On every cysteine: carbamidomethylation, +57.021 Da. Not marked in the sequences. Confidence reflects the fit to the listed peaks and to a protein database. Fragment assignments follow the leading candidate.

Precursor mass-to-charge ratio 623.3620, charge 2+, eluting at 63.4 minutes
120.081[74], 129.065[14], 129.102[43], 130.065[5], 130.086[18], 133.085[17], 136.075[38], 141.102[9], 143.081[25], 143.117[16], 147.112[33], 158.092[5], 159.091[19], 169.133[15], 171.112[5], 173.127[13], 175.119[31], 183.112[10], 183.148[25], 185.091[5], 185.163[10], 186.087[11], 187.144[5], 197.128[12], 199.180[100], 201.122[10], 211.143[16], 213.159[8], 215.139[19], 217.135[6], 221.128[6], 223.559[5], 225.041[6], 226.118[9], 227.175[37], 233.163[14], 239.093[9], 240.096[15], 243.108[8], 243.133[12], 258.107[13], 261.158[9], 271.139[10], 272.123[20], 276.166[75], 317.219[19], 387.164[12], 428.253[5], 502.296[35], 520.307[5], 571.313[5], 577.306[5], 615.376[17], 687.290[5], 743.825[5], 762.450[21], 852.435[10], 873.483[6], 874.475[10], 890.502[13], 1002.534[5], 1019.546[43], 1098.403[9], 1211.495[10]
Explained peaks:
* 120.081 = F immonium
* 129.102 = y1-18
* 130.086 = y1-17
* 147.112 = y1
* 199.180 = a2
* 227.175 = b2
* 243.108 = internal-GQG
* 317.219 = y3
* 428.253 = y4-17
* 502.296 = y5
* 615.376 = y6
* 762.450 = y7
* 873.483 = y8-17
* 890.502 = y8
* 1002.534 = y9-17
* 1019.546 = y9
Top candidate: IIEQFLGQGIK
Probability correct: 99%
Other contenders: none found
Intensity explained: 43%; Backbone bonds with an ion: 7 of 10; Source protein: Protein tyrosine phosphatase domain-containing protein 1 (Ptpdc1, Q6NZK8); Location: 106-116; Taxon: Mus musculus; Observed mass: 1244.709 Da; Residues whose order the peaks leave open: G7-Q8, G9-I10

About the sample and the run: The sample comes from Mus musculus. The sample: material: male germ cells; fraction: fraction 5. The protease here was trypsin. Run on Q Exactive HF, fragmented with HCD.